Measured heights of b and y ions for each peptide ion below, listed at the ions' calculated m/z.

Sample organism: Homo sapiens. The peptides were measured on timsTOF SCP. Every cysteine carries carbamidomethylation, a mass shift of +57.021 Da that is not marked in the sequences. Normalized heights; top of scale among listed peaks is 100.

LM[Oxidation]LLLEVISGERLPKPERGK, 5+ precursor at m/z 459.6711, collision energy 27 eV
261.1267 : 100% (b_2)
374.2108 : 39% (b_3)
487.2949 : 34% (b_4)
586.3307 : 46% (y_5)
600.3789 : 39% (b_5)
677.3835 : 79% (y_12 2+)

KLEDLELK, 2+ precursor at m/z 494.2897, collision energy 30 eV
260.1969 : 49% (y_2)
371.2289 : 33% (b_3)
389.2395 : 50% (y_3)
486.2558 : 100% (b_4)
502.3235 : 18% (y_4)
599.3399 : 39% (b_5)
617.3505 : 87% (y_5)
728.3825 : 55% (b_6)
746.3931 : 32% (y_6)
841.4666 : 24% (b_7)
859.4771 : 21% (y_7)

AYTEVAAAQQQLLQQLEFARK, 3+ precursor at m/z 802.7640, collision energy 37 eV
303.2139 : 83% (y_2)
336.1554 : 74% (b_3)
374.2510 : 57% (y_3)
465.1980 : 80% (b_4)
521.3195 : 37% (y_4)
564.2664 : 67% (b_5)
623.3693 : 43% (y_10 2+)
635.3035 : 61% (b_6)
650.3621 : 52% (y_5)
706.3406 : 84% (b_7)
751.4279 : 78% (y_12 2+)
763.4461 : 38% (y_6)
777.3777 : 46% (b_8)
815.4572 : 67% (y_13 2+)
850.9758 : 93% (y_14 2+)
886.4943 : 65% (y_15 2+)
891.5047 : 41% (y_7)
922.0129 : 100% (y_16 2+)
971.5471 : 30% (y_17 2+)
1019.5632 : 41% (y_8)
1033.4949 : 7% (b_10)
1036.0684 : 15% (y_18 2+)
1086.5922 : 58% (y_19 2+)
1132.6473 : 7% (y_9)
1245.7313 : 18% (y_10)

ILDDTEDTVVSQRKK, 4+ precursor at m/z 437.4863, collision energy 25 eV
373.2376 : 33% (y_6 2+)
422.7718 : 62% (y_7 2+)
431.3089 : 57% (y_3)
457.2293 : 100% (b_4)
473.2956 : 59% (y_8 2+)
530.8091 : 98% (y_9 2+)
558.2770 : 43% (b_5)
559.3674 : 28% (y_4)
595.3304 : 27% (y_10 2+)
646.3995 : 84% (y_5)
687.3196 : 29% (b_6)
745.4679 : 37% (y_6)
802.3465 : 33% (b_7)
844.5363 : 15% (y_7)

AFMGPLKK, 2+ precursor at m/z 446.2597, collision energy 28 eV
219.1128 : 14% (b_2)
275.2078 : 39% (y_2)
350.1533 : 15% (b_3)
388.2918 : 18% (y_3)
407.1747 : 22% (b_4)
485.3446 : 27% (y_4)
504.2275 : 6% (b_5)
542.3661 : 100% (y_5)
673.4066 : 35% (y_6)
745.4066 : 16% (b_7)
820.4750 : 18% (y_7)

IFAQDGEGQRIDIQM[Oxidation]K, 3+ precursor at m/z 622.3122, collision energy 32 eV
261.1598 : 65% (b_2)
294.1482 : 67% (y_2)
332.1969 : 41% (b_3)
422.2068 : 50% (y_3)
460.2551 : 33% (y_7 2+)
460.2554 : 20% (b_4)
535.2908 : 42% (y_4)
552.7952 : 65% (y_9 2+)
645.8271 : 40% (y_11 2+)
650.3178 : 31% (y_5)
665.8229 : 47% (b_12 2+)
703.3406 : 54% (y_12 2+)
761.3464 : 29% (b_7)
767.3699 : 47% (y_13 2+)
786.3943 : 5% (b_14 2+)
802.8885 : 100% (y_14 2+)
876.4227 : 57% (y_15 2+)
1102.5276 : 4% (b_10)

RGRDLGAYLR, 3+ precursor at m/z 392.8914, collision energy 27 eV
243.1326 : 100% (b_4 2+)
328.1854 : 15% (b_6 2+)
363.7039 : 62% (b_7 2+)
445.2356 : 88% (b_8 2+)
451.2664 : 94% (y_3)
482.2722 : 52% (y_8 2+)
510.7829 : 57% (y_9 2+)
522.3035 : 36% (y_4)
579.3250 : 28% (y_5)
692.4090 : 45% (y_6)
726.4006 : 33% (b_7)
807.4359 : 63% (y_7)

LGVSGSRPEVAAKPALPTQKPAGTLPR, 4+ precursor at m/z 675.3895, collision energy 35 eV
356.2110 : 73% (y_7 2+)
377.7140 : 60% (b_8 2+)
385.2558 : 56% (y_3)
420.2585 : 75% (y_8 2+)
442.2352 : 55% (b_9 2+)
501.2667 : 60% (b_6)
527.2880 : 53% (b_11 2+)
534.8116 : 53% (y_10 2+)
543.3250 : 59% (y_5)
583.3380 : 97% (y_11 2+)
614.3621 : 64% (y_6)
639.8801 : 83% (y_12 2+)
657.3679 : 33% (b_7)
675.3804 : 75% (b_14 2+)
675.3986 : 68% (y_13 2+)
710.8990 : 46% (b_15 2+)
711.4148 : 100% (y_7)
723.9250 : 34% (y_14 2+)
767.4410 : 14% (b_16 2+)
787.9725 : 51% (y_15 2+)
815.9674 : 56% (b_17 2+)
823.4910 : 47% (y_16 2+)
839.5098 : 52% (y_8)
866.4912 : 66% (b_18 2+)
883.4632 : 43% (b_9)
930.5205 : 51% (b_19 2+)
967.5684 : 22% (y_9)
982.5316 : 11% (b_10)
994.5680 : 43% (b_20 2+)
1124.6058 : 22% (b_12)
1165.6688 : 22% (y_11)
1349.7899 : 27% (y_13)

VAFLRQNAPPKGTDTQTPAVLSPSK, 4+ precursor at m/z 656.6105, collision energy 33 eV
318.1812 : 82% (b_3)
331.1976 : 79% (y_3)
399.7396 : 62% (y_8 2+)
415.2376 : 69% (b_7 2+)
418.2296 : 61% (y_4)
450.2635 : 65% (y_9 2+)
450.7561 : 75% (b_8 2+)
531.3137 : 66% (y_5)
587.3664 : 95% (b_5)
630.3821 : 76% (y_6)
701.4192 : 79% (y_7)
715.4250 : 52% (b_6)
748.4044 : 55% (b_14 2+)
798.4720 : 100% (y_8)
798.9283 : 66% (b_15 2+)
829.4679 : 51% (b_7)
862.9576 : 35% (b_16 2+)
899.5197 : 51% (y_9)
900.5050 : 36% (b_8)
913.4814 : 77% (b_17 2+)
997.5264 : 63% (b_19 2+)
997.5578 : 73% (b_9)
1047.0605 : 59% (b_20 2+)
1094.6106 : 33% (b_10)
1128.6260 : 83% (y_11)

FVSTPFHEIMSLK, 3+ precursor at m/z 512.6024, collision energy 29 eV
347.2289 : 70% (y_3)
551.2917 : 86% (y_9 2+)
591.3535 : 79% (y_5)
601.8156 : 55% (y_10 2+)
645.3315 : 100% (y_11 2+)
694.8658 : 63% (y_12 2+)
720.3961 : 65% (y_6)
857.4550 : 42% (y_7)
1004.5234 : 35% (y_8)

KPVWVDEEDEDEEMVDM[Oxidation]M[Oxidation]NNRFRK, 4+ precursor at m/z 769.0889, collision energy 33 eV
325.2234 : 51% (b_3)
427.7240 : 6% (b_7 2+)
511.3027 : 45% (b_4)
614.2800 : 5% (b_10 2+)
622.2872 : 100% (y_9 2+)
671.7935 : 51% (b_11 2+)
725.3981 : 61% (b_6)
737.3416 : 52% (y_11 2+)
801.8629 : 6% (y_12 2+)
834.4693 : 45% (y_6)
854.4407 : 36% (b_7)
866.3563 : 65% (b_14 2+)
866.3842 : 84% (y_13 2+)
915.8906 : 34% (b_15 2+)
973.4041 : 48% (b_16 2+)
983.4833 : 26% (b_8)
988.4189 : 58% (y_15 2+)
1098.5103 : 13% (b_9)
1110.4537 : 35% (y_17 2+)
1227.5529 : 47% (b_10)